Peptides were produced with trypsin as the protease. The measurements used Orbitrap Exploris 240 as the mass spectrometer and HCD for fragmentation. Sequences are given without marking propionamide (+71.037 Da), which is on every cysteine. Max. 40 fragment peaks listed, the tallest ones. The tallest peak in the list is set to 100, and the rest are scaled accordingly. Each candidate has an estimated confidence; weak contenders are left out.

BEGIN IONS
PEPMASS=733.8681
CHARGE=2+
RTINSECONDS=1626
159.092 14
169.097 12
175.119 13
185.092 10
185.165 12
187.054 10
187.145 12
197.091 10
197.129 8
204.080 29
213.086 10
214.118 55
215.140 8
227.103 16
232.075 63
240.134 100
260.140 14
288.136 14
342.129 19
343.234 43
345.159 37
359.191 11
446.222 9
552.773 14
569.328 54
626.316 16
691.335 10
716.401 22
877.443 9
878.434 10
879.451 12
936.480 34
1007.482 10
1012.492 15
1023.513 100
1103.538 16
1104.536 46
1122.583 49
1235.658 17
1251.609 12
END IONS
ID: GCLVSGYFPEPVK
Confidence in the match: very high
Modified residues: only the fixed ones
Precursor mass error: -4.0 ppm
Order not fixed by the main ion series: G1-C2, G6-Y7, P9-E10, P11-K13
Peak assignments: 197.129 = int(PV), 204.080 = a2, 227.103 = int(PE), 232.075 = b2, 260.140 = int(CL-CO), 288.136 = int(CL), 343.234 = y3, 345.159 = b3, 569.328 = y5, 716.401 = y6, 936.480 = y8, 1023.513 = y9, 1122.583 = y10, 1235.658 = y11